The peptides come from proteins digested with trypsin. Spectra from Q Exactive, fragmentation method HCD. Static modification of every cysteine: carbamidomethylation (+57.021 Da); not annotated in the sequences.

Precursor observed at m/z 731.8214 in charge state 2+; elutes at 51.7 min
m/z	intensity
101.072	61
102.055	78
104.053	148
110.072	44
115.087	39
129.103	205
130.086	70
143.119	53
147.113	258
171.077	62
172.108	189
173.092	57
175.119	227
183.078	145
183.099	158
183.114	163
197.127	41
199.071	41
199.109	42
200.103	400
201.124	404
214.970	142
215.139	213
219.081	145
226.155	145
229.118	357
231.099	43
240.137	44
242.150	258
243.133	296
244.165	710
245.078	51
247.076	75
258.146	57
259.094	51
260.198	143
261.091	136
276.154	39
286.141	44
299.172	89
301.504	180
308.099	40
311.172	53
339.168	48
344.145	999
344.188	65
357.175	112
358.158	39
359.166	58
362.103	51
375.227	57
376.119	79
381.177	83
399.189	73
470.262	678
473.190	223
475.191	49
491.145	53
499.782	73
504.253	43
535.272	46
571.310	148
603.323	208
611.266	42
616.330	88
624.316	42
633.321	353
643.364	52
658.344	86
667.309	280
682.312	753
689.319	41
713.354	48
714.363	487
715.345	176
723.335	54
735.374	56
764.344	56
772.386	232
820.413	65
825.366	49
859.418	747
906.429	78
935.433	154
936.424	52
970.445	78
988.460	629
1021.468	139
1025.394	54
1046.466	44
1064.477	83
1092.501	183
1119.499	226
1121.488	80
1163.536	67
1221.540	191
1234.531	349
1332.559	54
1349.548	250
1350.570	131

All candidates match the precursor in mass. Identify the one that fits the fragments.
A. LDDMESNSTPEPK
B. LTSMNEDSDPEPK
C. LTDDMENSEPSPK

A, namely LDDMESNSTPEPK. How many b and y ions match? 14 for A, 5 for B and 4 for C.

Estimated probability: 0.99
Matched peaks:
102.055  imm(E)
104.053  imm(M)
129.103  y1-H2O
130.086  y1-NH3
147.113  y1
199.109  internal-TP
201.124  a2
219.081  internal-DM-CO
226.155  y2-H2O
229.118  b2
244.165  y2
247.076  internal-DM
261.091  internal-ME
286.141  internal-STP
344.145  b3
362.103  internal-DDM
376.119  internal-DME
470.262  y4
475.191  b4
491.145  internal-DDME
571.310  y5
658.344  y6
772.386  y7
859.418  y8
970.445  y9-H2O
988.460  y9
1119.499  y10
1234.531  y11
1349.548  y12